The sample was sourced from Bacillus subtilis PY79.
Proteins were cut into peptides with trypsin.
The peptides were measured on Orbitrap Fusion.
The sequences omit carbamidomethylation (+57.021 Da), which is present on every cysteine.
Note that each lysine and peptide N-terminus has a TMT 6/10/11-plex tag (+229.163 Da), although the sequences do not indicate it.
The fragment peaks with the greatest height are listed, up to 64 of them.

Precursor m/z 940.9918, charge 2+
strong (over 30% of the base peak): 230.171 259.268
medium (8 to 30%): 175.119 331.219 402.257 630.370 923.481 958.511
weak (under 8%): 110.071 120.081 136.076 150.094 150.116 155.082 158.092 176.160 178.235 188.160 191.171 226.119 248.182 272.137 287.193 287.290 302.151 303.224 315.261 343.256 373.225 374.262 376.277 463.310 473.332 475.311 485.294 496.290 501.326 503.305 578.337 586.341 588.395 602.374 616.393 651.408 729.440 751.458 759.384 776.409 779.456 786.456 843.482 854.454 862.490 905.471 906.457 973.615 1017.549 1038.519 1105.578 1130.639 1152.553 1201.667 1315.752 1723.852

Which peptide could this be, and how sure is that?
1. TAVEVNDFPGFVSNR - 99%

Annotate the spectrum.
y1 175.12; y7 776.41; y8 923.48; y10 1152.55; b1 331.22; b2 402.26; b3 501.33; b4 630.37; b5 729.44; b6 843.48; b7 958.51; b8 1105.58; y1-NH3 158.09; y2-NH3 272.14; y7-NH3 759.38; y8-H2O 905.47; y8-NH3 906.46; a1 303.22; a2 374.26; a3 473.33; a4 602.37; internal FPG 302.15; F immonium 120.08; cleaved tag 230.17

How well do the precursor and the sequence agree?
theoretical_mz=940.9888; error=+3.2 ppm.

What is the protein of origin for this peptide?
Probable 3-hydroxybutyryl-CoA dehydrogenase (mmgB, P45856), residues 177 to 191.